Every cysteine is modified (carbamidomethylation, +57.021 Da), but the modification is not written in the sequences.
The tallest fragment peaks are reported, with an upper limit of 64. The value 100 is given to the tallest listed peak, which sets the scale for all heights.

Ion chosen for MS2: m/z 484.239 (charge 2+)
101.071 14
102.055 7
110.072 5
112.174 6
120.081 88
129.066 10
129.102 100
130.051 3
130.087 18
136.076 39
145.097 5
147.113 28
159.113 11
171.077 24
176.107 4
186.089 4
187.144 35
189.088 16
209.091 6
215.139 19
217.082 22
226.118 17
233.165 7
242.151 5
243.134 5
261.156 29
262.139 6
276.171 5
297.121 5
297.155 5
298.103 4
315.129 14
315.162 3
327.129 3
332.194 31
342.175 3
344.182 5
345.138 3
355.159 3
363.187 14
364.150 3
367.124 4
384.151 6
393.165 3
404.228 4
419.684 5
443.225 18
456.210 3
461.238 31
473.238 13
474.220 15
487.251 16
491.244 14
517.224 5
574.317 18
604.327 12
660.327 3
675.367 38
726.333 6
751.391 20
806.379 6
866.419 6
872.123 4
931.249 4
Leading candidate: TDFIQTDK
Estimated confidence: 90%
Modifications: none
Bond coverage: 7 of 7
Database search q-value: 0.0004
Precursor neutral mass: 966.463 Da
Order not fixed by the main ion series: none
Peak labels:
101.071: immonium Q
120.081: immonium F
129.102: y1-H2O
130.087: y1-NH3
147.113: y1
189.088: a2
217.082: b2
262.139: y2
327.129: internal QTD-H2O
345.138: internal QTD
363.187: y3
364.150: b3
473.238: y4-H2O
474.220: y4-NH3
491.244: y4
604.327: y5
751.391: y6
866.419: y7

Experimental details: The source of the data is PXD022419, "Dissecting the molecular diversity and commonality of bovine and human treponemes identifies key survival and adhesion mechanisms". Sample conditions: organism: Treponema pedis; material: cell pellet. Digest: trypsin. Mass spectrometer used: Q Exactive.